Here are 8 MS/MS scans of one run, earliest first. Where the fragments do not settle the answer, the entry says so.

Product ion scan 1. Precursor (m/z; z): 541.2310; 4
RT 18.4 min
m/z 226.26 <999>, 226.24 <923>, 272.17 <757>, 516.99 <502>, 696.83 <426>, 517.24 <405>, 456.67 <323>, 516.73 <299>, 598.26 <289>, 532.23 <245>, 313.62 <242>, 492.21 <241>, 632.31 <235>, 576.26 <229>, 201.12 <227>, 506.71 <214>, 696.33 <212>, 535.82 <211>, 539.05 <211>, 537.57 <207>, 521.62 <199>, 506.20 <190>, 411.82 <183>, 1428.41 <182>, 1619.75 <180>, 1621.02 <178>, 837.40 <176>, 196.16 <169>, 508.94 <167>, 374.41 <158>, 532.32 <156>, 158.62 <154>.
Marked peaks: y2 at 272.17, b5 2+ at 313.62, b9 2+ at 456.67, b10 2+ at 506.20, b10 2+ 13C at 506.71, parent-H3PO4 4+ at 516.73, y9 2+ at 576.26
Candidate sequences:
1. [Acetyl]-GHHHDGGDGVPQHHVNS[Phospho]PR | 0.60

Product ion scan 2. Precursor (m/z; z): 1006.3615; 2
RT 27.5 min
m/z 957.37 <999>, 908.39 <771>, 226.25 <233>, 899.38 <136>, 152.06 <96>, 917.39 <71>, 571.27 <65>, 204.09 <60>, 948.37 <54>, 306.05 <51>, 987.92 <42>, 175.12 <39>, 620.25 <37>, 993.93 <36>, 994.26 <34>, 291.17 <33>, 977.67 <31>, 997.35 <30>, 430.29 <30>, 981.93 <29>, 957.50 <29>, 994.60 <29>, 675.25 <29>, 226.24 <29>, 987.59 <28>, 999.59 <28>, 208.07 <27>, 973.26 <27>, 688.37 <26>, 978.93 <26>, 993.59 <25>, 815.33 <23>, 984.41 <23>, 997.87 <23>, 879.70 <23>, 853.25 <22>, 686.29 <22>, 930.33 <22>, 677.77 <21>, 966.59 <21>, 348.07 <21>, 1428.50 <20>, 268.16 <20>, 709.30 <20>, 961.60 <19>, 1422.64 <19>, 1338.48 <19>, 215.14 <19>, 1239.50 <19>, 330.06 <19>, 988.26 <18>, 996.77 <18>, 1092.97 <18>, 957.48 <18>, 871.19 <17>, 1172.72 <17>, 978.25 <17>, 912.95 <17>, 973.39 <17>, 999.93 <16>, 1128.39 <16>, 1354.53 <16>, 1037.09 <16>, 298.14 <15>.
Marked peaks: y1 at 175.12, b3-H2O at 298.14, y3 at 430.29, y10-H3PO4 2+ at 620.25, b6 at 675.25, y11-H3PO4 2+ at 677.77, y5 at 688.37, b9-H3PO4 at 930.33, parent-H3PO4 2+ at 957.37, y7 at 984.41, parent-H2O 2+ at 997.35, y10-H3PO4 at 1239.50, y11-H3PO4 at 1354.53
Candidate sequences:
1. VSEEDDGS[Phospho]ES[Phospho]EEERVR | 0.90
Backbone bonds with an ion: 5 of 15 | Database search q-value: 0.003 | Residues the ladder does not order: V1-D6, G7-E9, S10-E11, R14-V15

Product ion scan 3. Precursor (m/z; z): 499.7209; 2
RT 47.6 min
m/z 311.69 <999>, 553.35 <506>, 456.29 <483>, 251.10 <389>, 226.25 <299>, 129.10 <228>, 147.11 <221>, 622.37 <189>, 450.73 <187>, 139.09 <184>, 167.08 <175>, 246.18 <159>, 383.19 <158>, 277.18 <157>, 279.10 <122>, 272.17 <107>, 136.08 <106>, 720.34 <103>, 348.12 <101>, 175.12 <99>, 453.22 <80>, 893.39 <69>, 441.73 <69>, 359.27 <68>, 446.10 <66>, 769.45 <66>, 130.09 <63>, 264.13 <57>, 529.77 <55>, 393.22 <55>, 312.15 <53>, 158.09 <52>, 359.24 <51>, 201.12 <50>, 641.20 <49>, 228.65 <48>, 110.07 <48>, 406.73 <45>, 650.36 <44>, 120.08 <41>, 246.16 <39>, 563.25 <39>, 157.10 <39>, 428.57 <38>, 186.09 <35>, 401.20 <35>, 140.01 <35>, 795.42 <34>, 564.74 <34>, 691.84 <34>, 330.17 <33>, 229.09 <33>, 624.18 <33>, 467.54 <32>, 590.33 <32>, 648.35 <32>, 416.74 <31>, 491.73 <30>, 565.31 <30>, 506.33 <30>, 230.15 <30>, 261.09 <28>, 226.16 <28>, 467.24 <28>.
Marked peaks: Y immonium at 136.08, y1-NH3 at 158.09, y1 at 175.12, y4 2+ at 228.65, y2 at 246.16, a2 at 251.10, b2-H2O at 261.09, y5 2+ at 277.18, b2 at 279.10, y6-H3PO4 2+ at 311.69, b3-H3PO4 at 348.12, y3 at 359.24, y7-H3PO4 2+ at 393.22, b3 at 446.10, parent-H3PO4 2+ at 450.73, y4 at 456.29, y5 at 553.35, y6-H3PO4 at 622.37, y6 at 720.34
Candidate sequences:
1. DYS[Phospho]PPLAR | 0.99
Backbone bonds with an ion: 6 of 7 | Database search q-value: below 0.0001 | Residues the ladder does not order: D1-Y2

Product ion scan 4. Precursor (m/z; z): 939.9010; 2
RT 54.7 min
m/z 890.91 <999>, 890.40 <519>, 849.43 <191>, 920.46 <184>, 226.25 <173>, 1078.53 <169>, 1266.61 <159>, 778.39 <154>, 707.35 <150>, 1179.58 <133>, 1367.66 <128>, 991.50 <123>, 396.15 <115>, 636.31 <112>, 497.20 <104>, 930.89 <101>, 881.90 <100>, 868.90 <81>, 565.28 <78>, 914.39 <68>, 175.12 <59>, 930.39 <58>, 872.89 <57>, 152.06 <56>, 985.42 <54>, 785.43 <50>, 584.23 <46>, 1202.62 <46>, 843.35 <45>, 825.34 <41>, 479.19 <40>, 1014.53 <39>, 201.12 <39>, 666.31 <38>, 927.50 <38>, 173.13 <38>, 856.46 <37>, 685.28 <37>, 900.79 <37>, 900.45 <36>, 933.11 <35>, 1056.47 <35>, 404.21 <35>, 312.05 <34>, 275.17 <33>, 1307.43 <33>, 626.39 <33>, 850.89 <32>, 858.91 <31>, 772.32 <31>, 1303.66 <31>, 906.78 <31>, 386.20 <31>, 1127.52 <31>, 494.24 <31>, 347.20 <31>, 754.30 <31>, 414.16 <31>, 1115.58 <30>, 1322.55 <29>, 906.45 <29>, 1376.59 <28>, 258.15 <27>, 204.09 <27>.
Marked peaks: y1 at 175.12, y3 at 347.20, b5-H3PO4 at 414.16, y4 at 494.24, y5 at 565.28, y6 at 636.31, y7 at 707.35, y8 at 778.39, y9-CH4SO at 785.43, y9 at 849.43, y10-CH4SO at 856.46, parent-H3PO4 2+ at 890.91, y10 at 920.46, y11-CH4SO at 927.50, parent-H2O 2+ at 930.89, y11 at 991.50, y12-CH4SO at 1014.53, y12 at 1078.53, y13-CH4SO at 1115.58, y13 at 1179.58, y14 at 1266.61, y15-CH4SO at 1303.66, y15 at 1367.66
Candidate sequences:
1. TS[Phospho]DGATSTSAAAAAAAM[Oxidation]ATR | 0.65
2. T[Phospho]SDGATSTSAAAAAAAM[Oxidation]ATR | 0.35
The site of the modification is ambiguous.

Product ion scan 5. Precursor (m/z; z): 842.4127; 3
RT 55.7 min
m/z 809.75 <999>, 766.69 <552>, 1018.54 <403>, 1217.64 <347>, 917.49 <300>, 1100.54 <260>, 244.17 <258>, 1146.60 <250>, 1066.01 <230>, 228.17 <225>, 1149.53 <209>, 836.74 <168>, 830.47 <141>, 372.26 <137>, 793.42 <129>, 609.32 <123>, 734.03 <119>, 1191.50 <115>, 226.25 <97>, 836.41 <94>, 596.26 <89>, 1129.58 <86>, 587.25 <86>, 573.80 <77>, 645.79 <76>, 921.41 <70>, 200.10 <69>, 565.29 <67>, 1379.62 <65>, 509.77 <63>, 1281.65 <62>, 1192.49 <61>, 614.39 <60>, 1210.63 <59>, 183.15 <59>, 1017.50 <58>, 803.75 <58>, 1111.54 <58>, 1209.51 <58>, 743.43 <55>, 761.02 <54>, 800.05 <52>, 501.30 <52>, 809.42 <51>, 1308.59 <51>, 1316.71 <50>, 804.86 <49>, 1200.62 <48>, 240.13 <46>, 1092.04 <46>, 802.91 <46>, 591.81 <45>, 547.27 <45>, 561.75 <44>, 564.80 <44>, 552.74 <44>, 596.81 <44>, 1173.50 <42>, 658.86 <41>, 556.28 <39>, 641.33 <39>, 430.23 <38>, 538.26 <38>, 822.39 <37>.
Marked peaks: int AQ at 200.10, b2 at 228.17, y2 at 244.17, y3 at 372.26, y4 at 501.30, y9 2+ at 509.77, b10-H2O 2+ at 552.74, b11-H3PO4 2+ at 556.28, b10 2+ at 561.75, y10-H2O 2+ at 564.80, y10-NH3 2+ at 565.29, y10 2+ at 573.80, b11-H2O 2+ at 596.26, y11 2+ at 609.32, y5 at 614.39, b13-H3PO4 2+ at 641.33, b12-H2O 2+ at 645.79, y12 2+ at 658.86, y6 at 743.43, y21 3+ at 766.69, y15 2+ at 802.91, parent-H3PO4 3+ at 809.75, y7 at 830.47, parent-H2O 3+ at 836.41, parent-NH3 3+ at 836.74, y8 at 917.49, b8 at 921.41, y19 2+ at 1017.50, y9 at 1018.54, y21-H3PO4 2+ at 1100.54, b11-H3PO4 at 1111.54, y10-NH3 at 1129.58, y10 at 1146.60, y21 2+ at 1149.53, b11-H2O at 1191.50, b11-NH3 at 1192.49, y11-NH3 at 1200.62, b11 at 1209.51, y11 at 1217.64, b13-H3PO4 at 1281.65, b12 at 1308.59, y12 at 1316.71, b13 at 1379.62
Candidate sequences:
1. KVPS[Phospho]SNLDNSSVAQTSSELEKPK | 0.80
2. KVPSS[Phospho]NLDNSSVAQTSSELEKPK | 0.20
The site of the modification is ambiguous.

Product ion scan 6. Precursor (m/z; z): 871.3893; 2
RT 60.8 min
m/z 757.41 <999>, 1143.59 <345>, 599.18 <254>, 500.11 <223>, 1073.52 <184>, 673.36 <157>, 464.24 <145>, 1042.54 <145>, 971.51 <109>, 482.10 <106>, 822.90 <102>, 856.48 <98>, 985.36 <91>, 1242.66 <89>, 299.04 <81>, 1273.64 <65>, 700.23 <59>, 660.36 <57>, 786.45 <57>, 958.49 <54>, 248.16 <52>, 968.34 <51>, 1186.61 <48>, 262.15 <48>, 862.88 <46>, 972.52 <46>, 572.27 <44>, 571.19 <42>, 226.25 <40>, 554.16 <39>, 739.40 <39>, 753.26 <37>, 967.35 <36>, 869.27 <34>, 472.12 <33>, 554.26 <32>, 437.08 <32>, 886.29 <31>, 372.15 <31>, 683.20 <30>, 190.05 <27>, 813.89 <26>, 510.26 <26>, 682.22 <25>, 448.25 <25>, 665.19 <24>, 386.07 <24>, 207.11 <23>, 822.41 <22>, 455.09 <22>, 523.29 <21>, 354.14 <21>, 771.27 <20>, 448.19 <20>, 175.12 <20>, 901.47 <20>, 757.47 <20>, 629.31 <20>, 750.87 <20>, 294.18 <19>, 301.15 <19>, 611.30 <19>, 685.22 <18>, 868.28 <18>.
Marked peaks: y1 at 175.12, y2 at 262.15, b5-H2O at 372.15, y4 at 448.25, b7-H3PO4 at 572.27, y6 at 673.36, y7 at 786.45, parent-H3PO4 2+ at 822.41, parent-NH3 2+ at 862.88, y8 at 901.47, y9 at 958.49
Candidate sequences:
1. SGSGTS[Phospho]LNGDLPQSVSR | 0.45
2. SGSGT[Phospho]SLNGDLPQSVSR | 0.20
3. S[Phospho]GSGTSLNGDLPQSVSR | 0.15
4. SGS[Phospho]GTSLNGDLPQSVSR | 0.05
The site of the modification is ambiguous.

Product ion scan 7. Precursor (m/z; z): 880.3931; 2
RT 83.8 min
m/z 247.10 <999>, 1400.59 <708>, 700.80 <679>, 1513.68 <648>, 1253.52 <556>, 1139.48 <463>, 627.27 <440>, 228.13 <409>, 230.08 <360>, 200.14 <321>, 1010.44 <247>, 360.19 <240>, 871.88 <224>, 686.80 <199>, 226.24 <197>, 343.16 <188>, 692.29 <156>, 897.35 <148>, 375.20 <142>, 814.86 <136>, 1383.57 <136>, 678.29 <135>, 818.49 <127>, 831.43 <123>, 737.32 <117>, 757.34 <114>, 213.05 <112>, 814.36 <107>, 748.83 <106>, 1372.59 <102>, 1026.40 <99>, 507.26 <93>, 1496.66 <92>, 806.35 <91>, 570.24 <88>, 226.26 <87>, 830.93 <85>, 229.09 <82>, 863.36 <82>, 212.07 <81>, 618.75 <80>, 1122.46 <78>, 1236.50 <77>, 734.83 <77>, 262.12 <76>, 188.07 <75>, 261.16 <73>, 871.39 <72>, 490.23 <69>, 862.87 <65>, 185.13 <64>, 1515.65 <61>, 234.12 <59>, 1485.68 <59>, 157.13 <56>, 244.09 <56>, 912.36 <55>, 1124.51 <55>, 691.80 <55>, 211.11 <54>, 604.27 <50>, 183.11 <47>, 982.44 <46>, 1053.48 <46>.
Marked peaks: a2 at 200.14, b2-NH3 at 211.11, b2 at 228.13, y2-H2O at 229.09, y2-NH3 at 230.08, int NF-CO at 234.12, int DQ at 244.09, y2 at 247.10, int FL at 261.16, int NF at 262.12, b3 at 343.16, y3 at 360.19, int NFL at 375.20, y4-NH3 at 490.23, y4 at 507.26, b9 2+ at 570.24, y5-NH3 at 604.27, b10-NH3 2+ at 618.75, b10 2+ at 627.27, b11-H2O 2+ at 691.80, b11-NH3 2+ at 692.29, b11 2+ at 700.80, b6 at 737.32, b12-NH3 2+ at 748.83, b12 2+ at 757.34, b13 2+ at 814.36, y13-NH3 2+ at 814.86, parent-H2O 2+ at 871.39, parent-NH3 2+ at 871.88, b7 at 897.35, a8 at 982.44, b8 at 1010.44, b9-NH3 at 1122.46, b9 at 1139.48, b10-NH3 at 1236.50, b10 at 1253.52, a11 at 1372.59, b11-NH3 at 1383.57, b11 at 1400.59, a12 at 1485.68, b12-NH3 at 1496.66, b12 at 1513.68
Candidate sequences:
1. NLDQEHC[Carbamidomethyl]LENFLNN | 0.99
Backbone bonds with an ion: 10 of 13 | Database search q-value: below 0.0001 | Residues the ladder does not order: N1-L2, Q4-H6

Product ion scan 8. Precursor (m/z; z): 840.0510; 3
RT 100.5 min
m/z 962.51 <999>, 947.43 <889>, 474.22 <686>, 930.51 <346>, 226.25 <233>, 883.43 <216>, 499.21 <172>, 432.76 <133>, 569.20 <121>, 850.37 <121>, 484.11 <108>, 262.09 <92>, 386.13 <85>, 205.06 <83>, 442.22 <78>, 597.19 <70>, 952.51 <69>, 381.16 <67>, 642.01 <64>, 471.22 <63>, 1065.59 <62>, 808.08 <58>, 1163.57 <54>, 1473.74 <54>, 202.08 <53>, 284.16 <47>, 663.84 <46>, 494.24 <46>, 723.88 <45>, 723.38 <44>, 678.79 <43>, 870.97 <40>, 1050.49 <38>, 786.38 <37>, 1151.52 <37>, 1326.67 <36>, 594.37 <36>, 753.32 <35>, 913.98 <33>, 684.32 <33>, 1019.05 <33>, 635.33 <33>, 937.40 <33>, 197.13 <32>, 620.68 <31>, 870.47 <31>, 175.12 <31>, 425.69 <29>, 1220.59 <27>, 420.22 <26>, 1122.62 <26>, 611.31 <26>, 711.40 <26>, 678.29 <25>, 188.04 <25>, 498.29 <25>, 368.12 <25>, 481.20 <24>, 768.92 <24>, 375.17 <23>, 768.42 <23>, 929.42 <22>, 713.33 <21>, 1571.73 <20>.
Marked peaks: y1 at 175.12, b2-H2O at 197.13, int GM[Oxidation]G at 262.09, b3-H2O at 284.16, int LGM[Oxidation]G at 375.17, y4 at 420.22, y8 2+ at 425.69, y9-CH4SO 2+ at 442.22, y9 2+ at 474.22, b5 at 498.29, y13 2+ at 678.29, y7 at 753.32, y8-CH4SO at 786.38, y8 at 850.37, y9-CH4SO at 883.43, y9-H2O at 929.42, b9 at 937.40, y9 at 947.43, b10-H3PO4 at 952.51, b10 at 1050.49, b11-H3PO4 at 1065.59, b12-H3PO4 at 1122.62, y11 at 1151.52, b11 at 1163.57, b12 at 1220.59, b14-H3PO4 at 1326.67, b15-H3PO4 at 1473.74, b15 at 1571.73
Candidate sequences:
1. LTSPVSS[Phospho]GQLLGM[Oxidation]GFPPGM[Oxidation]ESTGR | 0.65
2. LTS[Phospho]PVSSGQLLGM[Oxidation]GFPPGM[Oxidation]ESTGR | 0.25
3. LT[Phospho]SPVSSGQLLGM[Oxidation]GFPPGM[Oxidation]ESTGR | 0.05
The site of the modification is ambiguous.

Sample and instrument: Sample: Arabidopsis thaliana. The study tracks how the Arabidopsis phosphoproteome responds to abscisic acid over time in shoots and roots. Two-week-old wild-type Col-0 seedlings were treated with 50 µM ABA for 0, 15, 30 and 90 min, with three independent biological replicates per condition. Sample details: strain: Col-0; genotype: wild type; material: shoot; treatment: abscisic acid (ABA); dose: 50 µM; time: 90 min; extract: phosphopeptide enrichment (HAMMOC). Cleaved with trypsin. The mass spectrometer used was Q Exactive, with HCD as the fragmentation method.